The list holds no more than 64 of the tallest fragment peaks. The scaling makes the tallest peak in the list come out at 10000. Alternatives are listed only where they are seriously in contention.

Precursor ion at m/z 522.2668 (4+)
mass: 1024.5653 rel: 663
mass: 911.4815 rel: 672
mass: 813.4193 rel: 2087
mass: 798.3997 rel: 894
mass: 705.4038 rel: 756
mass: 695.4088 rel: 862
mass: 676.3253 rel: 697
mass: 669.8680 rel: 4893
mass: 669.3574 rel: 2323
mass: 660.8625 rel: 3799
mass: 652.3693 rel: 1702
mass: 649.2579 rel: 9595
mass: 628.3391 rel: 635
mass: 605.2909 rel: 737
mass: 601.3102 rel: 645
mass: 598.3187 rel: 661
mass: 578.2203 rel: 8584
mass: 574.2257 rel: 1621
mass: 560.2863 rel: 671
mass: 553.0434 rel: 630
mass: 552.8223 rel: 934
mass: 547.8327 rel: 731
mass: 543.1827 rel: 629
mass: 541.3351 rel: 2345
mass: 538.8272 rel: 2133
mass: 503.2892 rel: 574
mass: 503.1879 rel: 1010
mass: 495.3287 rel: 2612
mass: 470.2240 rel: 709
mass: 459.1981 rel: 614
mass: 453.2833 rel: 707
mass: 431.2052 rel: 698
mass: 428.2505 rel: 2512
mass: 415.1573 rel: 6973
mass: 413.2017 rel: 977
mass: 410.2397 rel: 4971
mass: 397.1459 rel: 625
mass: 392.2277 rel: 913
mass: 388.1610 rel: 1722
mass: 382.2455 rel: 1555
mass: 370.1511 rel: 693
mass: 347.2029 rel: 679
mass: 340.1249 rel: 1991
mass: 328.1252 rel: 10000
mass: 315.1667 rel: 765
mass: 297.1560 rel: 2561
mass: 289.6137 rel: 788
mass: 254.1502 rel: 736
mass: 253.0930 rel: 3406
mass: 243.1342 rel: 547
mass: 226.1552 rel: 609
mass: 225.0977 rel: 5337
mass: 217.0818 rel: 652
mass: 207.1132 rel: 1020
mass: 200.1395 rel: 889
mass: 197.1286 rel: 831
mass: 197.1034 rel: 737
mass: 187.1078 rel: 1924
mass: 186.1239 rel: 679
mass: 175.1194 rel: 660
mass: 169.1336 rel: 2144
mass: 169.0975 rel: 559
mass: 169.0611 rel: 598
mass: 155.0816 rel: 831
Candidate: EGKLLEAKGPVTDVAYSHDG
Probability: 90%
Modified residues: none | Chemical formula: C91H144N24O32 | Theoretical neutral mass: 2085.0378 Da | Precursor error: +0.1 ppm | Matched intensity: 75% | Backbone bonds with an ion: 8 of 19 | Order not shown by the fragments: E1-K3, E6-D13, H18-G20
Fragment assignments:
155.0816 → int(GP)
169.0611 → b2-H2O
169.1336 → int(PV-CO)
186.1239 → int(GK)
197.1034 → int(SH-CO)
197.1286 → int(PV)
200.1395 → int(AK)
217.0818 → int(TD)
225.0977 → int(SH)
243.1342 → int(LE)
253.0930 → int(HD)
254.1502 → int(GPV)
289.6137 → y5²⁺
297.1560 → b3-H2O
315.1667 → b3
328.1252 → y3
340.1249 → int(SHD)
370.1511 → int(YSH-H2O)
382.2455 → int(KGPV)
388.1610 → int(YSH)
397.1459 → y4-H2O
410.2397 → b4-H2O
413.2017 → int(PVTD)
415.1573 → y4
428.2505 → b4
459.1981 → int(AYSH)
503.1879 → int(YSHD)
503.2892 → b10-H2O²⁺
541.3351 → b5
552.8223 → b11-H2O²⁺
578.2203 → y5
649.2579 → y6
652.3693 → b6-H2O
660.8625 → b13-H2O²⁺
669.8680 → b13²⁺

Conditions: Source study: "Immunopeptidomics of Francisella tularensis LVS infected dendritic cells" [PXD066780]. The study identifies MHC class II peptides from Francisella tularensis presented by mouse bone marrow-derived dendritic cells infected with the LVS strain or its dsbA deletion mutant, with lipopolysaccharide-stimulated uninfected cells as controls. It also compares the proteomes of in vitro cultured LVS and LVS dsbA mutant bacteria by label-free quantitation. MHC-II (I-Ab) complexes were immunoprecipitated with Y-3P antibody, acid-eluted and cleaned by SCX and C18 solid-phase extraction. Bacterial pellets were lysed in SDC and digested with Lys-C/trypsin. Nano-LC C18 reversed phase with positive-mode HCD DDA on a Q Exactive. Prep note: protease digestion skipped. Tandem mass spectra were obtained on Q Exactive.